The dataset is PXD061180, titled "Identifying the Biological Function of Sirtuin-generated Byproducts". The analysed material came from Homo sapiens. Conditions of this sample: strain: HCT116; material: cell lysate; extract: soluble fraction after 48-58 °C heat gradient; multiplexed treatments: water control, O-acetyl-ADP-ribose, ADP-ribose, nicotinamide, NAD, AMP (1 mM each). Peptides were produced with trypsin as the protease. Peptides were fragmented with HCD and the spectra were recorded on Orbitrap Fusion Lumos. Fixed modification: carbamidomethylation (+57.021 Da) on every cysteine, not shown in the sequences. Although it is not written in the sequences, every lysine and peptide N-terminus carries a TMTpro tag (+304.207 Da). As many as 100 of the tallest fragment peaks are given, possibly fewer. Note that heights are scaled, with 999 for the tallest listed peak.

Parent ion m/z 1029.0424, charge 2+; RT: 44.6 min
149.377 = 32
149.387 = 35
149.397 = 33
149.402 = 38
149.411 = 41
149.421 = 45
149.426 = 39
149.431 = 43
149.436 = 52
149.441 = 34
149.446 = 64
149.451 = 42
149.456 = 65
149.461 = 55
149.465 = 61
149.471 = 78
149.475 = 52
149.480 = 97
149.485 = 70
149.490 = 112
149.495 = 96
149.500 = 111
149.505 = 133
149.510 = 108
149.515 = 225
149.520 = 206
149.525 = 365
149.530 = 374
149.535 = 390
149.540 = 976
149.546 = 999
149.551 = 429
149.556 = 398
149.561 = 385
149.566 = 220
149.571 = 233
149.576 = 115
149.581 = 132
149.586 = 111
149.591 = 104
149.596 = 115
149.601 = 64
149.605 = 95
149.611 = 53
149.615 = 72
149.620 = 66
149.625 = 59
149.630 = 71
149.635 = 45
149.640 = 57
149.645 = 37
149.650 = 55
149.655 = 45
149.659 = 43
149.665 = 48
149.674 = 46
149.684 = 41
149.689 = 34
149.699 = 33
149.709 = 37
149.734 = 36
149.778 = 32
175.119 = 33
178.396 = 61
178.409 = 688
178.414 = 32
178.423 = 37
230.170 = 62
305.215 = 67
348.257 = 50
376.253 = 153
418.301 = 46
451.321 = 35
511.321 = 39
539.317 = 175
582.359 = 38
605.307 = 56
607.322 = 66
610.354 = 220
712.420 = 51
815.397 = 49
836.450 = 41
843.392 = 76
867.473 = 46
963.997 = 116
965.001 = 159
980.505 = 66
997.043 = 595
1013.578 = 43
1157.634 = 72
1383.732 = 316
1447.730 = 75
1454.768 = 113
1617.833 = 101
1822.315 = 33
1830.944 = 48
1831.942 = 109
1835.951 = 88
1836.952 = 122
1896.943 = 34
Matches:
1) AYAPEGSPILM[+15.9949]PAYTR - 30%
Assignments:
997.043 precursor-CH4SO++
1383.732 y13-CH4SO
610.354 b3
539.317 b2
376.253 b1
1454.768 y14-CH4SO
1617.833 y15-CH4SO
1447.730 y13
1157.634 y11-CH4SO
305.215 intact tag
980.505 b7
607.322 y5
348.257 a1
1013.578 y9-CH4SO
836.450 b5
511.321 a2
582.359 a3
175.119 y1